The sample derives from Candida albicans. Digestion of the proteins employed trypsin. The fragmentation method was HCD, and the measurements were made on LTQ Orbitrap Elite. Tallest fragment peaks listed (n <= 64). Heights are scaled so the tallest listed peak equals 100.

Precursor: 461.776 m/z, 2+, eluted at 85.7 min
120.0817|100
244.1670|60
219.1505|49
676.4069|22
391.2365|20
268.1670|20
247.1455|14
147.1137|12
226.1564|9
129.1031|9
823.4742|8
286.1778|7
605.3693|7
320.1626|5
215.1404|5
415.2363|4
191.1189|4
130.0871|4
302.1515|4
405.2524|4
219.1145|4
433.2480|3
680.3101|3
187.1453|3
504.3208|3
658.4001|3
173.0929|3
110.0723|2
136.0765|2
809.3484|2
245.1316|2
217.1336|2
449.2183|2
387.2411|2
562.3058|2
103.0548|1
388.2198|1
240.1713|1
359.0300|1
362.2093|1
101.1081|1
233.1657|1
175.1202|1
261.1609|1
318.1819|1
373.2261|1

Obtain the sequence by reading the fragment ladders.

Precursor m/z 461.776, charge 2+, neutral mass 921.537 Da.

y series read C-terminus first; origin at water plus a proton (19.018):
y1 147.1137: +128.0959 = K
y2 244.1670: +97.0533 = P
y3 391.2365: +147.0695 = F
y4 504.3208: +113.0843 = L/I
y5 605.3693: +101.0485 = T
y6 676.4069: +71.0376 = A
y7 823.4742: +147.0673 = F
Last y -> MH+ (whole peptide): 99.07 = V

b series from the N-terminal end, starting value H+ (1.007):
b2 247.1455: +246.1382 = maybe F + V; order not shown
b3 318.1819: +71.0364 = A

The spectrum is assigned to VFATIFPK, calculated mass 921.532 Da. These steps cannot tell L from I.

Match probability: 0.99
What each peak is:
m/z 147.1137: y1
m/z 244.1670: y2
m/z 391.2365: y3
m/z 504.3208: y4
m/z 605.3693: y5
m/z 676.4069: y6
m/z 823.4742: y7
m/z 247.1455: b2
m/z 318.1819: b3
m/z 129.1031: y1-H2O
m/z 130.0871: y1-NH3
m/z 226.1564: y2-H2O
m/z 373.2261: y3-H2O
m/z 658.4001: y6-H2O
m/z 219.1505: a2
m/z 173.0929: int. AT
m/z 187.1453: int. TI-CO
m/z 191.1189: int. FA-CO
m/z 215.1404: int. TI
m/z 217.1336: int. FP-CO
m/z 219.1145: int. FA
m/z 233.1657: int. IF-CO
m/z 245.1316: int. FP
m/z 261.1609: int. IF
m/z 268.1670: int. ATI-H2O
m/z 286.1778: int. ATI
m/z 302.1515: int. FAT-H2O
m/z 320.1626: int. FAT
m/z 362.2093: int. TIF
m/z 433.2480: int. FATI
m/z 101.1081: immonium K
m/z 120.0817: immonium F